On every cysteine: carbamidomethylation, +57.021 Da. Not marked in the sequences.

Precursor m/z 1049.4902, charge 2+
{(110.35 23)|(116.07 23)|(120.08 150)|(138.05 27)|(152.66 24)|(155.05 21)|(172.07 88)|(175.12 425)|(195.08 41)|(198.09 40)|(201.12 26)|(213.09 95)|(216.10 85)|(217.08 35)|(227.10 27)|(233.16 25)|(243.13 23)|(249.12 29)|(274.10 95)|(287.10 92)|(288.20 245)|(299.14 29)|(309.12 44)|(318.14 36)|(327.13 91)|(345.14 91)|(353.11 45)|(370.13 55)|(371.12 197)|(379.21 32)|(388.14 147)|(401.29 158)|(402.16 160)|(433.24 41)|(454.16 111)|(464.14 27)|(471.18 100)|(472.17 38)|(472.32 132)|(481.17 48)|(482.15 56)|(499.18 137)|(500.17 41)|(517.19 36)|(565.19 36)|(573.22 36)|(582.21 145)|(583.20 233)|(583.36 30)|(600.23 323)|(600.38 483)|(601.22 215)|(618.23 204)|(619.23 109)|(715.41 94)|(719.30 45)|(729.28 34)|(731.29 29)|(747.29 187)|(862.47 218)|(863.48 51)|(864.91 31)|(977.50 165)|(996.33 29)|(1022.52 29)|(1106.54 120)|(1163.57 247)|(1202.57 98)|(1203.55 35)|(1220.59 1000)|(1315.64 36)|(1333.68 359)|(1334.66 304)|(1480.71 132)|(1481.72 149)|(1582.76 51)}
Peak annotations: {"y1": 175.12, "y2": 288.20, "y3": 401.29, "y4": 472.32, "y5": 600.38, "y6": 715.41, "y7": 862.47, "y8": 977.50, "y9": 1106.54, "y10": 1163.57, "y11": 1220.59, "y12": 1333.68, "b3": 345.14, "b4": 402.16, "b5": 517.19, "b6": 618.23, "y5-NH3": 583.36, "y11-H2O": 1202.57, "y11-NH3": 1203.55, "y12-H2O": 1315.64, "b2-H2O": 213.09, "b3-H2O": 327.13, "b5-H2O": 499.18, "b6-H2O": 600.23, "b6-NH3": 601.22, "b7-H2O": 747.29, "int(NG)": 172.07, "int(TN-H2O)": 198.09, "int(TN)": 216.10, "int(DT)": 217.08, "int(TF)": 249.12, "int(GDT)": 274.10, "int(NGD)": 287.10, "int(TNGD)": 388.14, "imm(F)": 120.08}
Sequences that fit:
1) (ac)-STNGDTFLGGEDFDQALLR	99%
Chemical formula: C90H136N24O34 | Calculated mass: 2096.9651 Da | Matched intensity: 70% | Backbone bonds with an ion: 16 of 18 | Protein match: Stress-70 protein, mitochondrial (HSPA9, P38646) | Species: Homo sapiens | Neutral mass: 2096.966 Da | Order not fixed by the main ion series: S1-N3

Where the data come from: The origin of the sample is Homo sapiens. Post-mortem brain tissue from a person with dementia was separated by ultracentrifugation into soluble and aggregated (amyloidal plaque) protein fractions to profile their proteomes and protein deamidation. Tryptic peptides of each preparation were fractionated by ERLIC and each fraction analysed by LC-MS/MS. Conditions of this sample: run type: fraction series; material: post-mortem brain tissue; clinical group: dementia; fraction: ERLIC fraction 17. Proteins were digested with trypsin. Fragmentation: HCD.